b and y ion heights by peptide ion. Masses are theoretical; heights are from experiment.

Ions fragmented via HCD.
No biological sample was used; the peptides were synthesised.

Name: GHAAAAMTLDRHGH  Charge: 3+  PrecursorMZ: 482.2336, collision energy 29
156.077   5898 y1 | 195.088   9999 b2 | 213.098   1600 y2 | 253.633   900 y4²⁺ | 266.125   3100 b3
311.146   300 y5²⁺ | 337.162   900 b4 | 350.157   500 y3 | 367.688   500 y6²⁺ | 408.199   800 b5
418.212   700 y7²⁺ | 479.236   1999 b6 | 483.732   1300 y8²⁺ | 506.258   800 y4 | 519.251   1100 y9²⁺
554.769   1700 y10²⁺ | 590.288   3501 y11²⁺ | 610.277   900 b7 | 616.801   1500 b12²⁺ | 621.285   1999 y5
625.807   8100 y12²⁺ | 645.312   800 b13²⁺ | 711.324   400 b8 | 734.369   1999 y6 | 835.417   2400 y7
966.457   1400 y8 | 1037.495   400 y9 | 1095.536   700 b11

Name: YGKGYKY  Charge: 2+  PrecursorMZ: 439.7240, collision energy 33
182.081   5400 y1 | 221.092   2300 b2 | 310.176   5800 y2 | 329.682   1800 y5²⁺ | 349.187   4799 b3
358.192   300 y6²⁺ | 406.208   600 b4 | 473.239   3798 y3 | 569.272   1999 b5 | 658.356   9999 y5
697.367   300 b6 | 715.377   1800 y6

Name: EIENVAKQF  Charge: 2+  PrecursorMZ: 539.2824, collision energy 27
166.086   9999 y1 | 243.134   3601 b2 | 294.145   3601 y2 | 372.177   1000 b3 | 418.219   300 y7²⁺
422.240   4599 y3 | 486.219   1500 b4 | 493.277   8798 y4 | 585.288   1899 b5 | 592.345   2600 y5
656.325   900 b6 | 706.388   4899 y6 | 784.420   1200 b7 | 835.431   7699 y7 | 912.479   2400 b8

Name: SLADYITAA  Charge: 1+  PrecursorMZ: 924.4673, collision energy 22
201.123   200 b2 | 262.140   400 y3 | 272.160   100 b3 | 375.224   700 y4 | 387.187   1300 b4
538.287   700 y5 | 550.251   6098 b5 | 653.314   300 y6 | 663.335   9999 b6 | 724.351   400 y7
764.383   6098 b7 | 835.420   7499 b8

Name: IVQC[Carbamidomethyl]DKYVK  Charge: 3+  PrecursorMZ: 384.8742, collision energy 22
147.113   800 y1 | 213.160   1100 b2 | 246.181   200 y2 | 406.702   400 y6²⁺ | 409.245   200 y3
470.731   4599 y7²⁺ | 520.266   9999 y8²⁺ | 537.340   300 y4 | 652.366   200 y5 | 812.397   1200 y6

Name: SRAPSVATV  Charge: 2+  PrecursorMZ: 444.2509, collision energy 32
118.086   2500 y1 | 219.134   5297 y2 | 244.140   600 b2 | 290.171   100 y3 | 299.669   300 b6²⁺
315.178   700 b3 | 335.188   400 b7²⁺ | 385.711   600 b8²⁺ | 499.262   3601 b5 | 598.331   8598 b6
669.368   9999 b7 | 770.416   1999 b8

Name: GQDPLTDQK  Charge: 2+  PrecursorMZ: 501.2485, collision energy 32
147.113   2099 y1 | 186.087   4799 b2 | 275.171   1600 y2 | 301.114   1999 b3 | 351.195   1300 y6²⁺
390.198   1000 y3 | 408.709   600 y7²⁺ | 491.246   2600 y4 | 604.330   1400 y5 | 612.299   200 b6
701.383   9999 y6 | 816.410   5000 y7

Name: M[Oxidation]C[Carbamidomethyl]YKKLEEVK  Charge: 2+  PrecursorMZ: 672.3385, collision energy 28
147.113   8500 y1 | 246.181   9999 y2 | 308.073   4099 b2 | 375.224   3100 y3 | 471.137   3000 b3
504.266   2199 y4 | 549.752   3000 b8²⁺ | 599.286   8300 b9²⁺ | 617.350   2300 y5 | 745.445   3798 y6
873.540   2400 y7 | 969.453   2199 b7 | 1036.604   3601 y8 | 1098.496   7001 b8

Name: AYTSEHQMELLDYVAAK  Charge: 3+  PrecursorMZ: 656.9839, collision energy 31
147.113   3667 y1 | 218.150   2666 y2 | 235.108   3999 b2 | 289.187   3667 y3 | 336.155   666 b3
388.255   1666 y4 | 551.319   3332 y5 | 666.346   7001 y6 | 709.361   3332 y12²⁺ | 773.882   666 y13²⁺
779.430   5331 y7 | 817.398   2666 y14²⁺ | 867.922   9999 y15²⁺ | 892.514   3000 y8 | 949.454   1666 y16²⁺
1021.556   1000 y9 | 1077.431   2333 b9 | 1152.597   1666 y10 | 1190.515   666 b10 | 1280.656   1666 y11

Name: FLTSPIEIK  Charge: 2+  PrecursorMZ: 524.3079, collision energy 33
147.113   1600 y1 | 260.197   1300 y2 | 261.160   3501 b2 | 300.192   500 y5²⁺ | 362.207   500 b3
389.239   700 y3 | 502.324   200 y4 | 599.376   3200 y5 | 686.408   2400 y6 | 787.456   9999 y7
900.540   900 y8

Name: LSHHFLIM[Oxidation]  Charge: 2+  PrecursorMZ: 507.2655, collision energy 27
166.053   9999 y1 | 201.123   600 b2 | 279.137   4799 y2 | 338.182   400 b3 | 368.200   1400 b6²⁺
392.221   500 y3 | 407.207   500 y6²⁺ | 424.742   1300 b7²⁺ | 450.723   700 y7²⁺ | 539.290   300 y4
622.310   1899 b5 | 676.349   400 y5 | 735.394   5600 b6 | 813.408   400 y6 | 848.478   4499 b7
900.440   400 y7

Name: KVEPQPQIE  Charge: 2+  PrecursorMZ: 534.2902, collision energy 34
148.060   8305 y1 | 228.171   461 b2 | 261.145   4768 y2 | 291.666   923 b5²⁺ | 340.192   1230 b6²⁺
357.213   4614 b3 | 389.203   308 y3 | 404.222   461 b7²⁺ | 460.764   308 b8²⁺ | 486.256   4614 y4
582.325   9999 b5 | 679.377   461 b6 | 711.367   461 y6 | 807.436   4306 b7 | 920.520   769 b8

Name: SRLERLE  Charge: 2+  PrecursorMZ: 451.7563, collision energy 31
148.060   2712 y1 | 244.140   1694 b2 | 261.145   1186 y2 | 321.688   7118 b5²⁺ | 357.224   1186 b3
378.230   1017 b6²⁺ | 408.240   678 y6²⁺ | 417.246   2373 y3 | 486.267   2712 b4 | 546.288   2881 y4
642.368   339 b5 | 659.372   9999 y5

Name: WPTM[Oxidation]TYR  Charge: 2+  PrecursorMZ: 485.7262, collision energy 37
175.119   6088 y1 | 284.139   870 b2 | 338.182   3479 y2 | 392.687   4782 y6²⁺ | 439.230   6088 y3
586.265   5654 y4 | 687.313   9130 y5 | 784.366   9999 y6